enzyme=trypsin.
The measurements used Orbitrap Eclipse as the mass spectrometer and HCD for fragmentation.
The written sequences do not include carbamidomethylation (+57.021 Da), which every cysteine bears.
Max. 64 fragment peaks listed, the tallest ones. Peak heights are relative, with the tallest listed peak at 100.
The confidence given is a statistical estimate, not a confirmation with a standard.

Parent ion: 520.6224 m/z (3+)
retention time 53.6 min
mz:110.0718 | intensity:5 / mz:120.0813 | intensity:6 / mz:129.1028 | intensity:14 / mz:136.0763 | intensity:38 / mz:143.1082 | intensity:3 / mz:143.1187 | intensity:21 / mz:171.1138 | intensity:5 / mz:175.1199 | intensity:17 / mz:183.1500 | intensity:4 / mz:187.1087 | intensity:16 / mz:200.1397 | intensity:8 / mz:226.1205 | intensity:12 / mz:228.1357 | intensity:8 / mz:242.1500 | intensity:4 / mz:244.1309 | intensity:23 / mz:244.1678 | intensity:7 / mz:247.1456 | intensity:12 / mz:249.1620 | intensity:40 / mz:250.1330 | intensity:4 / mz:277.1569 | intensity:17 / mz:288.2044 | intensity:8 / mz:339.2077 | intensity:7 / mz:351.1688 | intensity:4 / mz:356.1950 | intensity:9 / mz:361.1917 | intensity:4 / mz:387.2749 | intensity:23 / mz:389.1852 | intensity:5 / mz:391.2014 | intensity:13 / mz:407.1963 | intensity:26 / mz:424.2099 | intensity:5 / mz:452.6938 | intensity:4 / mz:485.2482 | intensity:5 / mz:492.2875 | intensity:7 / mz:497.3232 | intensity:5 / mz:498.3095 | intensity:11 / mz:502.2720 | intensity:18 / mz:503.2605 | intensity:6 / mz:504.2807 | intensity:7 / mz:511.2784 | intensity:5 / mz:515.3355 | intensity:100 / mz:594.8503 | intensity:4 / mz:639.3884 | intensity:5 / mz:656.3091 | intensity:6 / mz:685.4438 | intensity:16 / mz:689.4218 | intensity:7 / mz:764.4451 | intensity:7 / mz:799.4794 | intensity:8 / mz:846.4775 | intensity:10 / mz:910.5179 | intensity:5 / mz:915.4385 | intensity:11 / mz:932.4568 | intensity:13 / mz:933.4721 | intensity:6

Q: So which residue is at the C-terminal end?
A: Arginine (R).

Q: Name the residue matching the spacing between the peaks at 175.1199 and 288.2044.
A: Observed difference: 113.0845. Matching residue: leucine or isoleucine (L/I). Residue mass: 113.0841.

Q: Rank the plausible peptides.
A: YLNLQENGIQVIR, 99%

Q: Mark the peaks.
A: 136.0763 imm. Y | 143.1187 int. GI-CO | 171.1138 int. GI | 175.1199 y1 | 200.1397 int. LN-CO | 228.1357 int. LN | 242.1500 int. LQ | 249.1620 a2 | 277.1569 b2 | 288.2044 y2 | 356.1950 int. NLQ | 387.2749 y3 | 391.2014 b3 | 497.3232 y4-H2O | 498.3095 y4-NH3 | 504.2807 b4 | 515.3355 y4 | 685.4438 y6 | 799.4794 y7 | 910.5179 y8-H2O | 915.4385 b8-NH3 | 932.4568 b8

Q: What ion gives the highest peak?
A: m/z 515.3355 = y4; the last 4 residues (QVIR), charge 1+.

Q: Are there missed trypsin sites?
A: There are none.

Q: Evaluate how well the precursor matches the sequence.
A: From the calculated m/z, 520.6229, an error of -0.9 ppm follows.